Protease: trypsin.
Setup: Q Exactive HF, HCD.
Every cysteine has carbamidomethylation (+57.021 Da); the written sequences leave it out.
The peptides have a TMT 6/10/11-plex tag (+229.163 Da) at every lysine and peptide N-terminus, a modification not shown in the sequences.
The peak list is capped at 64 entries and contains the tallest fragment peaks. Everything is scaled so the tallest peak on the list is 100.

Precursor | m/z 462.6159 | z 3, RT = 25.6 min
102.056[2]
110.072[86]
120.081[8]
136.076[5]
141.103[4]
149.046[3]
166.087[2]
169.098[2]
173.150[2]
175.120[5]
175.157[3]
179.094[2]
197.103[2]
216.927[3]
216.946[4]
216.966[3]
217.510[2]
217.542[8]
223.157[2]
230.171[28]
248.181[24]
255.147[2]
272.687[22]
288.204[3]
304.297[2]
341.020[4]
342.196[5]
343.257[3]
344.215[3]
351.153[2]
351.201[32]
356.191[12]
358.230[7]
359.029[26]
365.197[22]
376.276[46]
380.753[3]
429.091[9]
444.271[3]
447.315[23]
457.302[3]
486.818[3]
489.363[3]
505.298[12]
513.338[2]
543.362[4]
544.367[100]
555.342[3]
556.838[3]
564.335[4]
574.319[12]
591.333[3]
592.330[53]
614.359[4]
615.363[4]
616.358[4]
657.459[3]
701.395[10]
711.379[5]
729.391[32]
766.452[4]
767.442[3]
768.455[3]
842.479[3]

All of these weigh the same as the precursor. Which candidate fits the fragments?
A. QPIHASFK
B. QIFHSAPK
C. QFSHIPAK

Answer C: QFSHIPAK. Matched b and y ions by option: 2 for A, 6 for B and 10 for C.

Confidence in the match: firm
Ions assigned:
mz,ion
544.37,y3
110.07,imm. H
592.33,b3
376.28,y1
729.39,b4
230.17,cleaved tag
447.32,y2
272.69,y3²⁺
365.20,b4²⁺
574.32,b3-H2O
505.30,b2
356.19,b4-H2O²⁺
701.40,a4
120.08,imm. F
358.23,b1
711.38,b4-H2O
141.10,int. PA-CO
564.34,a3
842.48,b5
169.10,int. PA